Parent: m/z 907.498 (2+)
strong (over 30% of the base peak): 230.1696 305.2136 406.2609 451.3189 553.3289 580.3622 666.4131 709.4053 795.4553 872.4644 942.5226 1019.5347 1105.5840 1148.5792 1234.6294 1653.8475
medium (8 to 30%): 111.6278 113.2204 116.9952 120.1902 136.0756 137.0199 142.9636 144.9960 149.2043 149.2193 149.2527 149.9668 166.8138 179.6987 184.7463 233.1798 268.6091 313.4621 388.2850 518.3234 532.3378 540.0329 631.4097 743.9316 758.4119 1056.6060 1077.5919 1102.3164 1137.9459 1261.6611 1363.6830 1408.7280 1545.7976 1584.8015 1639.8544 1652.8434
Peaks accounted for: 451.3189 = y1, 580.3622 = y2, 709.4053 = y3, 872.4644 = y4, 1019.5347 = y5, 1148.5792 = y6, 1261.6611 = y7, 1408.7280 = y8, 406.2609 = b1, 553.3289 = b2, 666.4131 = b3, 795.4553 = b4, 942.5226 = b5, 1105.5840 = b6, 1234.6294 = b7, 1363.6830 = b8, 1077.5919 = a6, 136.0756 = Y immonium, 305.2136 = tag ion
Top candidate: [TMTpro]-TFLEFYEEK[TMTpro]
Confidence: secure
Mods: a TMTpro tag on the N-terminus and a TMTpro tag on K9
Explained intensity: 58%
Backbone bonds with an ion: 8 of 8
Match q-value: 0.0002
Taxon: Mus musculus
Measured neutral mass: 1812.981 Da

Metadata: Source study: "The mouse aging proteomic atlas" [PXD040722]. The specimen is from Mus musculus. Recorded for this sample: strain: C57BL/6J; genotype: wild type; mixed in run: ages 6, 15, 24 and 30 months. Digestion enzyme: trypsin. Instrument = Orbitrap Fusion Lumos.